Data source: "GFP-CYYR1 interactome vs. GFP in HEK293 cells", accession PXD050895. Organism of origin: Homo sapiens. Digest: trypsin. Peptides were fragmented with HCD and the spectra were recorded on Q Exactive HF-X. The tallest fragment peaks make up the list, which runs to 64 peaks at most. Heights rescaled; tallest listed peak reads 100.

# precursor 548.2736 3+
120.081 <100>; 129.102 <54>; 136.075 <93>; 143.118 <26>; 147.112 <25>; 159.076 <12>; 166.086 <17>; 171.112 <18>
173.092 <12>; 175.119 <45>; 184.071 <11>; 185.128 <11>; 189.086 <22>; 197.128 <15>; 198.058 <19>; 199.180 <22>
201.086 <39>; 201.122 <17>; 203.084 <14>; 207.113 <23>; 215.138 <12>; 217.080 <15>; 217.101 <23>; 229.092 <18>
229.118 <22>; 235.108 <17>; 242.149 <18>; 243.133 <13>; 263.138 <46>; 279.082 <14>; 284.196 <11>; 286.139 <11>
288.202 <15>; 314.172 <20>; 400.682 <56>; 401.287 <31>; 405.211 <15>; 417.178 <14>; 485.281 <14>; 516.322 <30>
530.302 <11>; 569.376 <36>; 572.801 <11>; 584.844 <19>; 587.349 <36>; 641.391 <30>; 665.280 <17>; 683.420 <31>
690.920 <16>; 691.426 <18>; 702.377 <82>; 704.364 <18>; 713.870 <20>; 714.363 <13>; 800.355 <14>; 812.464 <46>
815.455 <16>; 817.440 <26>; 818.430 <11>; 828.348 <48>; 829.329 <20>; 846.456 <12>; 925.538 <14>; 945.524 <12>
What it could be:
1. SEERYYIDADLLR	0.99
Formula: C72H111N19O25
Theoretical neutral mass: 1641.7999 Da
Mass error: -0.5 ppm
Bond coverage: 8 of 12
Protein: Nucleoporin p54 (NUP54, Q7Z3B4)
Location: 449-461
Organism: Homo sapiens
Interpreted peaks:
- 136.075: imm(Y)
- 175.119: y1
- 189.086: a2
- 217.080: b2
- 288.202: y2
- 401.287: y3
- 587.349: y5
- 665.280: b5
- 702.377: y6
- 713.870: y11^2
- 800.355: a6
- 815.455: y7
- 828.348: b6
Apparently also in the isolation window: GLIENPALLR (2+, m/z 548.33): b2 171.112, b3 284.196, y5 569.376, y6 683.420, y7 812.464, y8 925.538